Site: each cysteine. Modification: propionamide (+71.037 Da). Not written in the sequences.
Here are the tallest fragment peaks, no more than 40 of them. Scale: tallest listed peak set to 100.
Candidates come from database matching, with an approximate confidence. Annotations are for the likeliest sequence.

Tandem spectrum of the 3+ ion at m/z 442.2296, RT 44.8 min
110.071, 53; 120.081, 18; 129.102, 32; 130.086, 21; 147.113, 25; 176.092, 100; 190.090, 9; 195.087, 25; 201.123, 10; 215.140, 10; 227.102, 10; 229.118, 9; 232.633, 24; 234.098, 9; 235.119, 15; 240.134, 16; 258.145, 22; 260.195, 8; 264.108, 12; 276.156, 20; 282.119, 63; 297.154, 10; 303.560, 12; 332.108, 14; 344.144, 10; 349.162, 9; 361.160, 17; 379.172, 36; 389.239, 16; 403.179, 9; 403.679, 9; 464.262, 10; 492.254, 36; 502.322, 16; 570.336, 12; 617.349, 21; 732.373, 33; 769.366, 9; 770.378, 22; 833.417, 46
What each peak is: 110.07 [immonium H] | 129.10 [y1-H2O] | 130.09 [y1-NH3] | 147.11 [y1] | 190.09 [b4^2+] | 195.09 [b2] | 201.12 [internal DL-CO] | 215.14 [internal IT] | 229.12 [internal DL] | 258.15 [y2-H2O] | 264.11 [b3-H2O] | 276.16 [y2] | 282.12 [b3] | 297.15 [b6^2+] | 332.11 [internal TDD] | 344.14 [internal DDL] | 361.16 [b4-H2O] | 379.17 [b4] | 389.24 [y3] | 403.18 [b8-H2O^2+] | 464.26 [a5] | 492.25 [b5] | 502.32 [y4] | 617.35 [y5] | 732.37 [y6] | 833.42 [y7]
Suggested sequence: HGSPITDDLLEK
Conf.: almost certain, 99%
Alternatives: -
Theoretical neutral mass: 1323.6670 Da | Mass error: -0.1 ppm | Matched intensity: 68% | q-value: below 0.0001 | From protein: Neurolysin, mitochondrial (NLN, A2VDQ5) | Location: 551-562 | Neutral mass: 1323.667 Da | Order not shown by the fragments: H1-G2

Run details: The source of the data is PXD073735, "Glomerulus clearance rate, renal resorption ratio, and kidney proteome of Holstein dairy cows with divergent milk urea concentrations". Biological source: Bos taurus. Experimental condition: strain: German Holstein; material: kidney cortex and medulla; medium: total mixed ration, 15% crude protein. The protein sample was treated with trypsin for digestion. The instrument was Q Exactive HF.